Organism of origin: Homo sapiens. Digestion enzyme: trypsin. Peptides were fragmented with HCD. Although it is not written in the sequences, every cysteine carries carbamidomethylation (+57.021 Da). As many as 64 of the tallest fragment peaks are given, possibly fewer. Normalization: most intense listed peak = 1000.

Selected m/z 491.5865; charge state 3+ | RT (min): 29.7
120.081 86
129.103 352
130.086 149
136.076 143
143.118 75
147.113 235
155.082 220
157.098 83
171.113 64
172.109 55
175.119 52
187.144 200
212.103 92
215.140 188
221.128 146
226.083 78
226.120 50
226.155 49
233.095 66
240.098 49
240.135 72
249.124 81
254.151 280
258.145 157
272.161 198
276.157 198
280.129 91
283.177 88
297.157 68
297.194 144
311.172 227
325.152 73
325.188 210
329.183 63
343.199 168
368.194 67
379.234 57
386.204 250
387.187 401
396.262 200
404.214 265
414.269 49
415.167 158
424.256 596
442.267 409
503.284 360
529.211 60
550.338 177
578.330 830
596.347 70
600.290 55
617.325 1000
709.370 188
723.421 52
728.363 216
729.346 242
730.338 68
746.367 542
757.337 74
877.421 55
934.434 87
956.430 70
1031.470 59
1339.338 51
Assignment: VASALPGMENVQEK
Posterior probability: 99%
Modified residues: none; Molecular formula: C62H105N17O22S; Precursor mass error: +2.4 ppm; Explained intensity: 74%; Bonds covered: 12 of 13; Organism: Homo sapiens; Stretches of unproven order: V1-A2
Labelled peaks: y1-H2O (129.103), y1-NH3 (130.086), a2 (143.118), y1 (147.113), int(PG) (155.082), b2 (171.113), b3-H2O (240.135), int(SAL-H2O) (254.151), b3 (258.145), int(SAL) (272.161), y2 (276.157), b4-H2O (311.172), b4 (329.183), int(ASAL) (343.199), y3-H2O (386.204), y3-NH3 (387.187), y3 (404.214), a5 (414.269), int(PGME) (415.167), b5-H2O (424.256), b5 (442.267), y4 (503.284), int(PGMEN) (529.211), b7-H2O (578.330), b7 (596.347), y5-NH3 (600.290), y5 (617.325), b8-H2O (709.370), y6-H2O (728.363), y6-NH3 (729.346), y6 (746.367), y7 (877.421), y8 (934.434), y9 (1031.470)